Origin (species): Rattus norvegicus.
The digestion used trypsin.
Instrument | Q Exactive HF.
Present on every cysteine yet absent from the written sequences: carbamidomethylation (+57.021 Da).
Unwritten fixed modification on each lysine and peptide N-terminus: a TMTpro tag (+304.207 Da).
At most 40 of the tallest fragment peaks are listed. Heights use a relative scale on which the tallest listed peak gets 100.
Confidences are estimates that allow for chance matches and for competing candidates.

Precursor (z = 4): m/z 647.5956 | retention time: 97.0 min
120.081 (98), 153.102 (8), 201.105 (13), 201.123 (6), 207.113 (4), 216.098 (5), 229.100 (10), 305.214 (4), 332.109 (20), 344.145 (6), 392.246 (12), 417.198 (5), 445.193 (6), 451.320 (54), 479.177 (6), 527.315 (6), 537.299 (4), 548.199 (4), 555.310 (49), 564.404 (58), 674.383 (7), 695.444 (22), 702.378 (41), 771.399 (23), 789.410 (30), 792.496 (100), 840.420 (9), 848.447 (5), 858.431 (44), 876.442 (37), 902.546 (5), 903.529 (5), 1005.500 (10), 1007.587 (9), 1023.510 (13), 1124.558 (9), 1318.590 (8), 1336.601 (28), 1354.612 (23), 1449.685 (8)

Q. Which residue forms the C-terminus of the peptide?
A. K (lysine).

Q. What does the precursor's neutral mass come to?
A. The calculation (m/z − 1.00728) × 4 returns 2586.353 Da.

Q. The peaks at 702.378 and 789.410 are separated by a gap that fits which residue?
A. Subtraction gives 87.032, which matches the residue mass of serine (S) (87.032).

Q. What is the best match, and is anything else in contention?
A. {"SYFSSFTDDIISQPMLK": "99%"}

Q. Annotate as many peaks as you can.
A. 120.081 is immonium F | 201.105 is int(PM-CO) | 201.123 is int(IS) | 216.098 is int(SQ) | 229.100 is int(PM) | 305.214 is tag ion | 332.109 is int(TDD) | 344.145 is int(DDI) | 392.246 is b1 | 445.193 is int(TDDI) | 451.320 is y1 | 479.177 is int(FTDD) | 527.315 is a2 | 537.299 is b2-H2O | 555.310 is b2 | 564.404 is y2 | 674.383 is a3 | 695.444 is y3 | 702.378 is b3 | 771.399 is b4-H2O | 789.410 is b4 | 792.496 is y4 | 848.447 is a5 | 858.431 is b5-H2O | 876.442 is b5 | 903.529 is y5-NH3 | 1005.500 is b6-H2O | 1007.587 is y6 | 1023.510 is b6 | 1124.558 is b7 | 1336.601 is b9-H2O | 1354.612 is b9 | 1449.685 is b10-H2O

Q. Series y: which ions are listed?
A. y1, y2, y3, y4 and y6.

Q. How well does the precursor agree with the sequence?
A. The mass error is -0.1 ppm, as the calculated m/z is 647.5957.

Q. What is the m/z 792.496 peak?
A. Ion y4 is the peak at m/z 792.496: the last 4 residues (PMLK), charge 1+.